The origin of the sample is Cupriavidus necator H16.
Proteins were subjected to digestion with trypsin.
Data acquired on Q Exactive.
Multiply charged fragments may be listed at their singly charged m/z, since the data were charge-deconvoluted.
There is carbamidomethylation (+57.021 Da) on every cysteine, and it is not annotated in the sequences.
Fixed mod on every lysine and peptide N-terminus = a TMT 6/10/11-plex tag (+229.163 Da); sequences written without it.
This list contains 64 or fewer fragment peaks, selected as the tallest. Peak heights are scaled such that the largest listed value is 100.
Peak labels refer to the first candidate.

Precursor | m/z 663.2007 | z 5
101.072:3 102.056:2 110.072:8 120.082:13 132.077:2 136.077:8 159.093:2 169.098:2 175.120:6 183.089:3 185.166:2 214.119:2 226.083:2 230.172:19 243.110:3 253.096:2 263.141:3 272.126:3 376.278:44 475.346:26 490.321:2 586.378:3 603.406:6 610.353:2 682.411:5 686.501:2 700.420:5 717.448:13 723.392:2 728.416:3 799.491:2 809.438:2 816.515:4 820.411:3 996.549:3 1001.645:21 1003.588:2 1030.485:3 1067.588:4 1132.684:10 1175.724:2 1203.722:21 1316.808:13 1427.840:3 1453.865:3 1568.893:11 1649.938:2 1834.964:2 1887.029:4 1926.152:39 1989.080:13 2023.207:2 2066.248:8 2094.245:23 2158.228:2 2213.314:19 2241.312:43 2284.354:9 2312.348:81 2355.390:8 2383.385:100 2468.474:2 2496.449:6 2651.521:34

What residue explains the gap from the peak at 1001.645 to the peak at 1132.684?
Spacing 131.039 -> methionine (M), residue mass 131.040.

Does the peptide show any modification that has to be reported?
Nope.

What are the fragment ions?
376.278: y1+, 475.346: y2+, 603.406: y3+, 717.448: y4+, 816.515: y5+, 686.501: b2+, 1001.645: b5+, 1132.684: b6+, 1203.722: b7+, 1316.808: b8+, 1453.865: b9+, 1568.893: b10+, 1926.152: b11+, 2023.207: b12+, 2094.245: b13+, 2241.312: b14+, 2312.348: b15+, 2383.385: b16+, 586.378: y3-NH3+, 700.420: y4-NH3+, 799.491: y5-NH3+, 1003.588: b12-NH3++, 1175.724: a7+, 2066.248: a13+, 2213.314: a14+, 2284.354: a15+, 2355.390: a16+, 169.098: PA internal, 214.119: VN internal, 243.110: NQ internal, 253.096: HD internal, 610.353: HDK internal, 101.072: imm Q, 110.072: imm H, 120.082: imm F, 230.172: cleaved tag

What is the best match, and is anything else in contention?
KVLSDMAIHDKPAFAAIVNQVK (confident)

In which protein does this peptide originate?
Large ribosomal subunit protein bL20 (rplT, Q0KBZ0), residues 93 to 114.

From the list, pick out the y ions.
y1, y2, y3, y4 and y5.

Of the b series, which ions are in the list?
b2, b5, b6, b7, b8, b9, b10, b11, b12, b13, b14, b15 and b16.